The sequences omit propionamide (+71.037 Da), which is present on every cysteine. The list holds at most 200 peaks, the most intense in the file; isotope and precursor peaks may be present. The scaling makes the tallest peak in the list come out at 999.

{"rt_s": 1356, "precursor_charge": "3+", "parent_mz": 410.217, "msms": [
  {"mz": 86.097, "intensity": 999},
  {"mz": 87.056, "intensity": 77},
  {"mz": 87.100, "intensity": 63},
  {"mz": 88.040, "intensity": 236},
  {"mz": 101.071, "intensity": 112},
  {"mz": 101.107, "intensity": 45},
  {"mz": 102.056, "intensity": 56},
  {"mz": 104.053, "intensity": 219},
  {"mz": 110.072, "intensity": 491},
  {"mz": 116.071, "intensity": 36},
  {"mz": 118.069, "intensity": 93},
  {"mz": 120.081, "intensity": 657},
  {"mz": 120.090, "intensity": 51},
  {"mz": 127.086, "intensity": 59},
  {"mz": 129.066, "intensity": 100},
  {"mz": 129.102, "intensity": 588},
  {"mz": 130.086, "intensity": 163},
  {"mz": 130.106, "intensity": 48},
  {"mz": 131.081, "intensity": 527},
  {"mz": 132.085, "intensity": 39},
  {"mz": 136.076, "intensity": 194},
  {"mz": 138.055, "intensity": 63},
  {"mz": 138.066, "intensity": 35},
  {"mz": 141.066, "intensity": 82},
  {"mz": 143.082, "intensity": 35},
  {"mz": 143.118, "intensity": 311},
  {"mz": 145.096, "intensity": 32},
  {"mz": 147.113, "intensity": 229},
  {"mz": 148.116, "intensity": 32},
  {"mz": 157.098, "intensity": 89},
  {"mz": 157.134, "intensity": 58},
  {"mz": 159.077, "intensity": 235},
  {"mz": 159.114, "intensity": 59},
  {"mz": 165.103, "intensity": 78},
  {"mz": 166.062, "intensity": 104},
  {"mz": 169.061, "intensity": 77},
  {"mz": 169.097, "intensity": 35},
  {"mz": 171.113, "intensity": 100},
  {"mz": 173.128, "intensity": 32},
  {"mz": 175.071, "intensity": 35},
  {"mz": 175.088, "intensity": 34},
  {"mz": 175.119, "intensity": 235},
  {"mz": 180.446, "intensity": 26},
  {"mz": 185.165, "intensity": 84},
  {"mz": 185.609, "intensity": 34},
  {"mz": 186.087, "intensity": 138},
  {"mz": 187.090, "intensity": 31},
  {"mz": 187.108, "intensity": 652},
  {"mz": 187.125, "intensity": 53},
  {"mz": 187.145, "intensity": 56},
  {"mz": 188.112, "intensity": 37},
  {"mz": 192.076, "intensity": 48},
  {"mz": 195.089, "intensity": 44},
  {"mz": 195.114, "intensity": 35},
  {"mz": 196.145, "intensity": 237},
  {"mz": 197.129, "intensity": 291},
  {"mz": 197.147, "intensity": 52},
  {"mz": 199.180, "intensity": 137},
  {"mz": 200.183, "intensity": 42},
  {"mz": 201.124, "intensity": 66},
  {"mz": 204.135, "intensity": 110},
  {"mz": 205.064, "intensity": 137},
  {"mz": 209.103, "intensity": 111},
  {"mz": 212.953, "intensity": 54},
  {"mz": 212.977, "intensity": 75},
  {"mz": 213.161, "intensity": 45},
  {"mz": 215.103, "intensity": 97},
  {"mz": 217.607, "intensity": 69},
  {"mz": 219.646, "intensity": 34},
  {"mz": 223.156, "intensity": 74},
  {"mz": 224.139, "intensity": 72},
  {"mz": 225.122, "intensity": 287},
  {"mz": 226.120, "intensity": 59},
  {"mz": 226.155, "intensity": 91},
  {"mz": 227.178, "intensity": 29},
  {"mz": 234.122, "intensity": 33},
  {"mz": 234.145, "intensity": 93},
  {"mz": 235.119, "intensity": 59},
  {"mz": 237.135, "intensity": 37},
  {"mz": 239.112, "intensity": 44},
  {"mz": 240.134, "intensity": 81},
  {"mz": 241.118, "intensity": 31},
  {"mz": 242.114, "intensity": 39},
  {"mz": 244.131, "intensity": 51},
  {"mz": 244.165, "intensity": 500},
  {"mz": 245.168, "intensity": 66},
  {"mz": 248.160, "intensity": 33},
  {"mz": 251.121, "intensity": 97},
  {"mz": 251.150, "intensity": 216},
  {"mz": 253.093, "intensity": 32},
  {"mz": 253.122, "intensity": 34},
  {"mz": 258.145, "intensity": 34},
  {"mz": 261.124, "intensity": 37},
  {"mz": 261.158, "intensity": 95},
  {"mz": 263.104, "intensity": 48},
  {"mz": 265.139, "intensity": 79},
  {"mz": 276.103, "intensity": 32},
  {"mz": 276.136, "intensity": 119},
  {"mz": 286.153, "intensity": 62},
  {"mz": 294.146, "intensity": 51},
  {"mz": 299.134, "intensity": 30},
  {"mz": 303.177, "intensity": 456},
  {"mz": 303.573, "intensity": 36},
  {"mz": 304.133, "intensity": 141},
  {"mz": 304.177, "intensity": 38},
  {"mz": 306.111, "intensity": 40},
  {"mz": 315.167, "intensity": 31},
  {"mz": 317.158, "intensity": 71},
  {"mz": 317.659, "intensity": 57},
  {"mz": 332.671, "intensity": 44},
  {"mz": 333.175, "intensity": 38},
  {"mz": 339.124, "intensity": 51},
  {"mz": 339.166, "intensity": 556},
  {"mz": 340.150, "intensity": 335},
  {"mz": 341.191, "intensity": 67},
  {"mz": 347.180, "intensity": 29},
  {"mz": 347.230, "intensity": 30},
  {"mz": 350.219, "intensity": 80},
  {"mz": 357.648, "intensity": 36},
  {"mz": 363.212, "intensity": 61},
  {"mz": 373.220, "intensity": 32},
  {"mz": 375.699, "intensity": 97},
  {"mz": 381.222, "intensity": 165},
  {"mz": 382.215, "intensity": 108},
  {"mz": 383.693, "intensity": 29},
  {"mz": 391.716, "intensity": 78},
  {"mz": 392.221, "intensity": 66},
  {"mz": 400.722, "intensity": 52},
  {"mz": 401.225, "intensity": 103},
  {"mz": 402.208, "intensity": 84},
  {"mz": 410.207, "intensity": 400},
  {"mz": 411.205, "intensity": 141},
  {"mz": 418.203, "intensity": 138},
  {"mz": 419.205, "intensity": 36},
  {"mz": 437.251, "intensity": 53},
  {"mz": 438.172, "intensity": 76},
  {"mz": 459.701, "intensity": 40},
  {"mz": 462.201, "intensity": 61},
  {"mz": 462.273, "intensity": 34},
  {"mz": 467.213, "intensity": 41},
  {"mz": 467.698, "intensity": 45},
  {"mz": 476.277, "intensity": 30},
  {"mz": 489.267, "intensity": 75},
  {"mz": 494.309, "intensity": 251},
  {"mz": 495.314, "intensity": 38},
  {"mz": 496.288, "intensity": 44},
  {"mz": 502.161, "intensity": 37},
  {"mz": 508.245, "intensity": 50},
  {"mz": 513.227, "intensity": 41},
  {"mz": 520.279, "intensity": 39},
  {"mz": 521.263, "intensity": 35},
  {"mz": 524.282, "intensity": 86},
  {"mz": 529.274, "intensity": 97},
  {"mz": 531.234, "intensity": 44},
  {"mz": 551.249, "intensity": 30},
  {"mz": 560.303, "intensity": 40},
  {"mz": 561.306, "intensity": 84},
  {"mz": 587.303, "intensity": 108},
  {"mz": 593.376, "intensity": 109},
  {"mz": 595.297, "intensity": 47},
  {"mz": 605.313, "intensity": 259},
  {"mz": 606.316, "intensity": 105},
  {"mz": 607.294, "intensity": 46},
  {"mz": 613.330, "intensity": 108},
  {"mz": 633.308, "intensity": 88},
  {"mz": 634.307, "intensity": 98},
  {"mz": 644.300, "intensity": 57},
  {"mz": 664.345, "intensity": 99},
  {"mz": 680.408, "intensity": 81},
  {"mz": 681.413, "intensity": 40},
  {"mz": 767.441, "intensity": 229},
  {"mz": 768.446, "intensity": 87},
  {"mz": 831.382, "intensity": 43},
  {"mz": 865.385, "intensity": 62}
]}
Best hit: SAM[+15.9949]GVSSVIHPK
Conf.: firm
PTMs: oxidation on M3
Explained intensity: 32%
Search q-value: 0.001
Source protein: Oxygen-dependent coproporphyrinogen-III oxidase, mitochondrial (CPOX, E1BKY9)
Location: 234-245
Species: Bos taurus
Measured neutral mass: 1227.629 Da
Specificity: one end was not made by the enzyme
Order not shown by the fragments: S1-A2, G4-V5
Peaks accounted for: 86.097 -> imm L/I; 87.100 -> imm L/I iso1; 101.107 -> imm K; 104.053 -> imm M; 110.072 -> imm H; 129.102 -> y1-H2O; 130.086 -> y1-NH3; 130.106 -> y1-H2O iso1; 131.081 -> a2; 132.085 -> a2 iso1; 141.066 -> b2-H2O; 147.113 -> y1; 148.116 -> y1 iso1; 159.077 -> b2; 226.120 -> internal-GVS-H2O; 226.155 -> y2-H2O; 242.114 -> b3-CH4SO; 244.131 -> internal-GVS; 244.165 -> y2; 245.168 -> y2 iso1; 276.103 -> internal-AM[+15.9949]G; 299.134 -> b4-CH4SO; 304.133 -> internal-M[+15.9949]GV; 306.111 -> b3; 350.219 -> internal-VIH; 363.212 -> y3-H2O; 381.222 -> y3; 437.251 -> internal-SVIH; 462.201 -> b5; 462.273 -> y9++; 494.309 -> y4; 495.314 -> y4 iso1; 593.376 -> y5; 680.408 -> y6; 681.413 -> y6 iso1; 767.441 -> y7; 768.446 -> y7 iso1

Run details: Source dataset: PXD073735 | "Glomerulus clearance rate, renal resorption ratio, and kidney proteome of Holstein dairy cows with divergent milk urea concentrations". The specimen is from Bos taurus. Experimental condition: strain: German Holstein; material: kidney cortex and medulla; medium: total mixed ration, 15% crude protein. The protein sample was treated with trypsin for digestion. The peptides were measured on Q Exactive HF.